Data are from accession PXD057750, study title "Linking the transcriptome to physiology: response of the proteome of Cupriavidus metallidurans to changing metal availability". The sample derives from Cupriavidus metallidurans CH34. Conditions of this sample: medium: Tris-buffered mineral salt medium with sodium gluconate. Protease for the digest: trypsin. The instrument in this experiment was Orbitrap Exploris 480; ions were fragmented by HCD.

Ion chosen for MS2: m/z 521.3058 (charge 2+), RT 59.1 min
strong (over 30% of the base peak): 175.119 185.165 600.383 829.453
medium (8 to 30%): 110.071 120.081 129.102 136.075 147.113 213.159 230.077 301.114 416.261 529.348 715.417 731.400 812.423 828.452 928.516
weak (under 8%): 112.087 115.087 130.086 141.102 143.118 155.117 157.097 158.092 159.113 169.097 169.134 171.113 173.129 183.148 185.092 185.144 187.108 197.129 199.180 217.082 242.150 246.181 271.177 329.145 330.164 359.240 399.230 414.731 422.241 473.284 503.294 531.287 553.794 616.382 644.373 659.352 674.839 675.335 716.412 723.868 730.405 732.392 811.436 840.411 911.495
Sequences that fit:
* IVNDAIGALR [99%]
Formula: C45H80N14O14; Theoretical neutral mass: 1040.5978 Da; Mass error: -0.8 ppm; Matched intensity: 59%; Backbone bonds with an ion: 7 of 9; Protein match: Aspartate--tRNA(Asp/Asn) ligase (aspS, Q1LRG2); Neutral mass: 1040.597 Da
Peaks accounted for: 112.09: imm. R-NH3, 143.12: internal-IG-CO, 158.09: y1-NH3+, 171.11: internal-IG, 175.12: y1+, 185.17: a2+, 213.16: b2+, 230.08: internal-ND, 242.15: internal-AIG, 271.18: y2-NH3+, 301.11: internal-NDA, 329.15: internal-VND, 359.24: y3+, 416.26: y4+, 529.35: y5+, 600.38: y6+, 811.44: y8-H2O+, 812.42: y8-NH3+, 829.45: y8+, 911.50: y9-NH3+, 928.52: y9+